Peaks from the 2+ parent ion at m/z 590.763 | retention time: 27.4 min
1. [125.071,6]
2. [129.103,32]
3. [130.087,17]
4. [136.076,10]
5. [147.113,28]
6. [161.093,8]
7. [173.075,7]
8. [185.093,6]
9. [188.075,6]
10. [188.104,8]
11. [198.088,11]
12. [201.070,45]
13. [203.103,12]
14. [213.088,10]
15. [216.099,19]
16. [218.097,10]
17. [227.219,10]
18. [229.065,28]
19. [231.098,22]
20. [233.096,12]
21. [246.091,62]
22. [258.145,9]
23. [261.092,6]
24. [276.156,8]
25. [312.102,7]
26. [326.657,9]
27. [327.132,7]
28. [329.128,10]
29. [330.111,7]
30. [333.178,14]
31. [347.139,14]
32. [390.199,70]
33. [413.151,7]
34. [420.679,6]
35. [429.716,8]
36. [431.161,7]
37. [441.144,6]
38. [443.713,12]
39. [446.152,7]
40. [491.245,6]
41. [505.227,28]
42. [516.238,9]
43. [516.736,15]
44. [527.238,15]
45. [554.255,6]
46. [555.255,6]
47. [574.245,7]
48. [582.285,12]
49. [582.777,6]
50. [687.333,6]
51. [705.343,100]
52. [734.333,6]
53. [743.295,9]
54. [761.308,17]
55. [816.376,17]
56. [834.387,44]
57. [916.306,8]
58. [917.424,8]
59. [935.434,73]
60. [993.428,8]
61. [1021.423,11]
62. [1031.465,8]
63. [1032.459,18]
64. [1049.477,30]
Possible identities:
  MNTELSDGGEK, 99%
Cleavages seen: 9 of 10
Protein match: Stem-loop-binding protein 2 (slbp2, A1L2F4)
Explained peaks:
  147.113 y1
  276.156 y2
  333.178 y3
  390.199 y4
  505.227 y5
  705.343 y7
  834.387 y8
  935.434 y9
  1049.477 y10
  246.091 b2
  347.139 b3
  129.103 y1-H2O
  130.087 y1-NH3
  258.145 y2-H2O
  574.245 y6-H2O
  687.333 y7-H2O
  816.376 y8-H2O
  917.424 y9-H2O
  1031.465 y10-H2O
  1032.459 y10-NH3
  516.238 y10-H2O++
  229.065 b2-NH3
  329.128 b3-H2O
  330.111 b3-NH3
  218.097 a2
  188.104 NT-CO internal
  198.088 NT-H2O internal
  203.103 TE-CO internal
  213.088 TE-H2O internal
  216.099 NT internal
  231.098 TE internal

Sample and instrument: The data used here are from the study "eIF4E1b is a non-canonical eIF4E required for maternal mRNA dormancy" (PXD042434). The origin of the sample is Danio rerio. Proteins were cut into peptides with trypsin. Fragmentation: HCD.